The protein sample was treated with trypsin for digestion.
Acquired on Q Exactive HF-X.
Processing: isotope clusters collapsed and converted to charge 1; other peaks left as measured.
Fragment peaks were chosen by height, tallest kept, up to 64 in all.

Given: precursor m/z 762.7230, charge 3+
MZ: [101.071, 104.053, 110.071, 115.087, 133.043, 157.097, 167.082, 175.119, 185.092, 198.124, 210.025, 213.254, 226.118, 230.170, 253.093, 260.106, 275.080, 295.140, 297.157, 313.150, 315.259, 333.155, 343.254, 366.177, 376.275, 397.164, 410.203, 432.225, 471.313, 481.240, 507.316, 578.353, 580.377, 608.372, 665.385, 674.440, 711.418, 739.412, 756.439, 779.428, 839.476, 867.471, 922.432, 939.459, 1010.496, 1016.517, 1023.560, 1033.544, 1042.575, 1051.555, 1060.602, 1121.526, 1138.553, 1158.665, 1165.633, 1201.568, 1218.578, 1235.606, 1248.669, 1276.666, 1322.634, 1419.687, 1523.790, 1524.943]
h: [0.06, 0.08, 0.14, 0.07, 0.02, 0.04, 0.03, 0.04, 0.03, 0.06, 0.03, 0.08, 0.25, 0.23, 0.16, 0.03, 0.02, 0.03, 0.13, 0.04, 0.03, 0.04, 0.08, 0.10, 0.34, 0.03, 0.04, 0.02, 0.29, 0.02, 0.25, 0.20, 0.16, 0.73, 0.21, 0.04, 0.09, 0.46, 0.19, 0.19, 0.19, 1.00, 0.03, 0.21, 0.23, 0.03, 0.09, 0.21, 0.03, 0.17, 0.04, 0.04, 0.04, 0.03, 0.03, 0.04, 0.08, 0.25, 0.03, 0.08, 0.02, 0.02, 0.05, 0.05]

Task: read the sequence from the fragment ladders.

Precursor at m/z 762.7230 and 3+, hence neutral mass 2285.147 Da.

Stepping through the y ions from the C-terminus, beginning from water plus a proton (19.018):
y1 376.275: +357.257 = K(+229.16)
y2 507.316: +131.041 = M
y3 578.353: +71.037 = A
y4 665.385: +87.032 = S
y5 779.428: +114.043 = N
y6 939.459: +160.031 = C(+57.02)
y7 1010.496: +71.037 = A
y8 1138.553: +128.057 = Q
y9 1235.606: +97.053 = P
y10 1322.634: +87.028 = S
y11 1419.687: +97.053 = P
Step from the final y ion to the whole peptide (MH+): 866.47 = a gap that this step does not resolve

b ions in order from the N-terminus, measured from a proton (1.007):
b1 343.254: +342.247 = L/I with the terminal +229.16
b2 471.313: +128.059 = Q
b3 608.372: +137.059 = H
b4 739.412: +131.040 = M
b5 867.471: +128.059 = Q
b7 1051.555: +184.084 = a mass that would fit P + S
b9 1276.666: +225.111 = a mass that would fit P + Q

The match is the peptide (+229.16)-IQHMQPSPQAC(+57.02)NSAMK(+229.16). Its calculated mass is 2285.148 Da. The mass differences alone cannot distinguish L from I.

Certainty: high
Identified fragments: 867.471 = b5; 608.372 = b3; 739.412 = b4; 376.275 = y1; 471.313 = b2; 1235.606 = y9; 507.316 = y2; 226.118 = internal-QP; 1010.496 = y7; 230.170 = intact tag; 665.385 = y4; 939.459 = y6; 1033.544 = b7-H2O; 578.353 = y3; 839.476 = a5; 779.428 = y5; 1051.555 = b7; 580.377 = a3; 110.071 = H immonium; 297.157 = internal-PQA; 1023.560 = a7; 711.418 = a4; 343.254 = b1; 1276.666 = b9; 104.053 = M immonium; 1218.578 = y9-NH3; 101.071 = Q immonium; 198.124 = internal-QP-CO; 410.203 = internal-QPSP; 157.097 = internal-PS-CO; 1138.553 = y8; 313.150 = internal-QPS; 1121.526 = y8-NH3; 185.092 = internal-PS; 167.082 = internal-PS-H2O; 315.259 = a1; 397.164 = internal-QHM; 1248.669 = a9; 922.432 = y6-NH3; 260.106 = internal-MQ; 295.140 = internal-QPS-H2O; 275.080 = internal-C(+57.02)N; 1322.634 = y10; 1419.687 = y11; 133.043 = C(cam) immonium; 481.240 = internal-PSPQA